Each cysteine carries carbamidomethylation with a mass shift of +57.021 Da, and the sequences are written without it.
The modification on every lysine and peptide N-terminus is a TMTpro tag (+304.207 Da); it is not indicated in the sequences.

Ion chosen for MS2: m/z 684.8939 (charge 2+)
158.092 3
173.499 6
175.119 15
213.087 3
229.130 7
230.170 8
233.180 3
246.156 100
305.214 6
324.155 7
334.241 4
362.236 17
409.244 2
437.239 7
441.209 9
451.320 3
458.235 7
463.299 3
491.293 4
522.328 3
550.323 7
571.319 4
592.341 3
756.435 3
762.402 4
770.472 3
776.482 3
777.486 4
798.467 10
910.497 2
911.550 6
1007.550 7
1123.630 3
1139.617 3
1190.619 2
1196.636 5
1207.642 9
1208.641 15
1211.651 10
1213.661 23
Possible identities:
- GPPELLPDAR	high
Calculated monoisotopic mass: 1367.7734 Da
Precursor error: -0.1 ppm
Matched intensity: 66%
Bonds covered: 6 of 9
Ions assigned: {"y1-NH3": 158.09, "y1": 175.12, "PD internal": 213.09, "y2-NH3": 229.13, "y2": 246.16, "intact tag": 305.21, "PPE internal": 324.16, "a1": 334.24, "b1": 362.24, "PPEL internal": 437.24, "y4-NH3": 441.21, "y4": 458.24, "PPELL internal": 550.32, "y5": 571.32, "a5": 770.47, "b5": 798.47, "y8": 910.50, "b6": 911.55, "y9": 1007.55, "b8": 1123.63}

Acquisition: The sample was taken from Rattus norvegicus. The sample: material: whole brain. Enzyme used for proteolysis: trypsin. MS2 spectra: HCD, acquired on Orbitrap Fusion.